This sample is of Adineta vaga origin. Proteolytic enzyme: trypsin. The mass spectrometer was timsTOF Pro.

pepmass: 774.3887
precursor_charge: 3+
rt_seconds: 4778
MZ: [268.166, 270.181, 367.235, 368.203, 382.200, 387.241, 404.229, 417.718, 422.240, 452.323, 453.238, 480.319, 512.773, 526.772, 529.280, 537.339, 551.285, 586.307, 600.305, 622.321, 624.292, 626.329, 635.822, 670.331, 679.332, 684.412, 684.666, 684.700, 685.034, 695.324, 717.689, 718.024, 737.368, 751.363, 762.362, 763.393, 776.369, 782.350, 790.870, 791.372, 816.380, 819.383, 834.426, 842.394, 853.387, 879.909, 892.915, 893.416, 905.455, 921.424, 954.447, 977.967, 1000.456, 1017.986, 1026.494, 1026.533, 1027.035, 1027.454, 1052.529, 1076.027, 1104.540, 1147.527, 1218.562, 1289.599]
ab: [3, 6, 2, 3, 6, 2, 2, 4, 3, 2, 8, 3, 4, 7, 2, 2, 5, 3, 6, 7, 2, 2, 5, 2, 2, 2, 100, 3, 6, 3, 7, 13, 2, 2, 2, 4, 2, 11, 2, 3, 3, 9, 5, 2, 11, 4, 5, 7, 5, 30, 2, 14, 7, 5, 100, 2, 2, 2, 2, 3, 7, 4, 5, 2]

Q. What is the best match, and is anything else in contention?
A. LGVPLGFGGPHAAFFAC[Carbamidomethyl]AEQFK 99%

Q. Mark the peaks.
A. internal PLG (268.166); b(3) (270.181); b(4) (367.235); y(3)-H2O (404.229); y(3) (422.240); a(5) (452.323); b(5) (480.319); internal PLGFGG (529.280); b(6) (537.339); y(4) (551.285); y(5) (622.321); b(7) (684.412); y(19)+++ (684.666); y(20)+++ (717.689); y(20)+++ iso1 (718.024); y(13)++ (762.362); y(6) (782.350); y(14)++ (790.870); y(14)++ iso1 (791.372); y(15)++ (819.383); y(7) (853.387); y(16)++ (892.915); y(16)++ iso1 (893.416); y(17)++ (921.424); y(18)++ (977.967); y(8) (1000.456); y(19)-NH3++ (1017.986); y(19)++ (1026.494); y(20)++ (1076.027); y(21)++ (1104.540); y(9) (1147.527); y(10) (1218.562); y(11) (1289.599)